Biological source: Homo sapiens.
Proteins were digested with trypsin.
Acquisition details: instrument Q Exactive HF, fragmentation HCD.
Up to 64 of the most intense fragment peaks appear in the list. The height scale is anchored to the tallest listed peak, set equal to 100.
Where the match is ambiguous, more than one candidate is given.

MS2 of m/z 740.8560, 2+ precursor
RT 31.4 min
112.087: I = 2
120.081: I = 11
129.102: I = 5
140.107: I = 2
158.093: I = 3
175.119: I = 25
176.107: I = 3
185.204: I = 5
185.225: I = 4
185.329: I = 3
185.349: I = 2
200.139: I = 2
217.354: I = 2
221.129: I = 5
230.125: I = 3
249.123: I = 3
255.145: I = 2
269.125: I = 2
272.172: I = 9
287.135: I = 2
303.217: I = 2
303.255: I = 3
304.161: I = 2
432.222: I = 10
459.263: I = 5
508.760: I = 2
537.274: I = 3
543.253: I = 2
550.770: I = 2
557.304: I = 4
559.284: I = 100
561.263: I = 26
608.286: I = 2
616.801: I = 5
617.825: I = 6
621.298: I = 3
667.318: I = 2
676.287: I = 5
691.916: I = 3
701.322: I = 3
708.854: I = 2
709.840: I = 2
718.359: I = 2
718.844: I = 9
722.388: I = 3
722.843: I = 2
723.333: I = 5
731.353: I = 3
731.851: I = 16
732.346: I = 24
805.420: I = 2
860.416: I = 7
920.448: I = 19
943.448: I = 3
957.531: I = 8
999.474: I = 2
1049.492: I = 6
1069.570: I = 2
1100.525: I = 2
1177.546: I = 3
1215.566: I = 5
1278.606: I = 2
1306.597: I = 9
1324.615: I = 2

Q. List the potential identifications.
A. FTDTRK(prop)DEQER, 90%

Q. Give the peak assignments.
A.
m/z 175.119: y1
m/z 304.161: y2
m/z 432.222: y3
m/z 561.263: y4
m/z 676.287: y5
m/z 860.416: y6
m/z 508.760: y7++
m/z 559.284: y8++
m/z 616.801: y9++
m/z 667.318: y10++
m/z 249.123: b2
m/z 621.298: b5
m/z 805.420: b6
m/z 920.448: b7
m/z 1049.492: b8
m/z 1177.546: b9
m/z 1306.597: b10
m/z 158.093: y1-NH3
m/z 287.135: y2-NH3
m/z 543.253: y4-H2O
m/z 999.474: y7-NH3
m/z 1100.525: y8-NH3
m/z 550.770: y8-NH3++
m/z 1215.566: y9-NH3
m/z 608.286: y9-NH3++
m/z 221.129: a2
m/z 731.851: parent-H2O++
m/z 732.346: parent-NH3++
m/z 557.304: int(DTRK(prop))
m/z 112.087: Imm-R-NH3
m/z 120.081: Imm-F

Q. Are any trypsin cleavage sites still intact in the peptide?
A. 1, namely after R5.

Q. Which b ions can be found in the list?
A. b2, b5, b6, b7, b8, b9 and b10.

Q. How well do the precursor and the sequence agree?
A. The calculated value is m/z 740.8550, and the resulting error is +1.4 ppm.